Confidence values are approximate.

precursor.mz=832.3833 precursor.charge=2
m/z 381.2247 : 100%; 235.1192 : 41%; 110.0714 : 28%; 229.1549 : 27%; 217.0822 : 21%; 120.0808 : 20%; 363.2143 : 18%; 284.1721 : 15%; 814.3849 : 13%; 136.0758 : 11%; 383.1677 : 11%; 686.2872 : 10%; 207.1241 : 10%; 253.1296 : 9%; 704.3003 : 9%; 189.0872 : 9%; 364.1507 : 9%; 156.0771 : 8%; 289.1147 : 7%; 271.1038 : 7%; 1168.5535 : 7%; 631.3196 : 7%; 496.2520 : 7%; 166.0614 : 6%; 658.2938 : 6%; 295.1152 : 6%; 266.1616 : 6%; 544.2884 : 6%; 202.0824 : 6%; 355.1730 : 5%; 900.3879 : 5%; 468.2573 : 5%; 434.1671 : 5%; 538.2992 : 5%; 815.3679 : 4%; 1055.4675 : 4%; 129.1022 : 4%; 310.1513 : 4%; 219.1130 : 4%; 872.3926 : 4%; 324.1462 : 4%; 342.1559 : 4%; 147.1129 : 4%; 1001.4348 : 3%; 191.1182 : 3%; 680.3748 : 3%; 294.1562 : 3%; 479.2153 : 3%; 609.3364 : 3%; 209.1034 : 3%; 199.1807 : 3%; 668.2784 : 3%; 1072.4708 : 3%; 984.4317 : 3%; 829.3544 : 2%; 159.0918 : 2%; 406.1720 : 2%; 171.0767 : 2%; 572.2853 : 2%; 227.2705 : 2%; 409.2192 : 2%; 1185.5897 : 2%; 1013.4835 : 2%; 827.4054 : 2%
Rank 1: none found
Measured neutral mass: 1662.752 Da

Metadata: The proteins underwent trypsin digestion. The fragments were produced by HCD.